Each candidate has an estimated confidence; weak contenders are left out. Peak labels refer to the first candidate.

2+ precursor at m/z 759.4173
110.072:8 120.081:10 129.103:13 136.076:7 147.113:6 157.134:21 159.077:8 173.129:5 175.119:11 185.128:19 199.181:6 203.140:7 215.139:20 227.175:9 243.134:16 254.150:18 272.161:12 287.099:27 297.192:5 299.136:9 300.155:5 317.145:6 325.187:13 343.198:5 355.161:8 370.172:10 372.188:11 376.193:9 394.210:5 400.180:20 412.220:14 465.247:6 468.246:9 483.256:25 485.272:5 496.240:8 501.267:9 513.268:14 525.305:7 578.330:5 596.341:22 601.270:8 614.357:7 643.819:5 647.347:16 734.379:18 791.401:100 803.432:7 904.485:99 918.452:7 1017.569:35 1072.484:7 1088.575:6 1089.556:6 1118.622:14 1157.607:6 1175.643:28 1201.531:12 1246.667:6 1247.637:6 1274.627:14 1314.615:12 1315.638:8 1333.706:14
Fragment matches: 175.119 is y1 +R; 376.193 is y3 +SN; 647.347 is y6 +GTI; 734.379 is y7 +S; 791.401 is y8 +G; 904.485 is y9 +I; 1017.569 is y10 +I; 1118.622 is y11 +T; 1175.643 is y12 +G; 1246.667 is y13 +A; 1333.706 is y14 +S; 185.128 is b2 +AL; 272.161 is b3 +S; 343.198 is b4 +A; 501.267 is b6 +GT; 614.357 is b7 +I; 254.150 is b3-H2O; 325.187 is b4-H2O; 483.256 is b6-H2O; 596.341 is b7-H2O; 157.134 is a2; 159.077 is int(SA); 199.181 is int(II-CO); 215.139 is int(TI); 227.175 is int(II); 317.145 is int(SAGT)
Call: ALSAGTIIGSGTISNR (prob. 99%)
Mods: none; Formula: C63H112N20O23; Calculated monoisotopic mass: 1516.8209 Da; Error: -0.6 ppm; Explained intensity: 61%; From protein: Fumarylacetoacetate hydrolase family protein (F7D13_12880, A0ABX6EJ88); Protein positions: 252-267; Order taken from the database: A1-L2, G11-I13, S14-N15

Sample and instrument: Organism of origin: Methylocystis hydrogenophila. Sample conditions: strain: SC2; material: cells. The peptides come from proteins digested with trypsin. The experiment used Q Exactive as its mass spectrometer.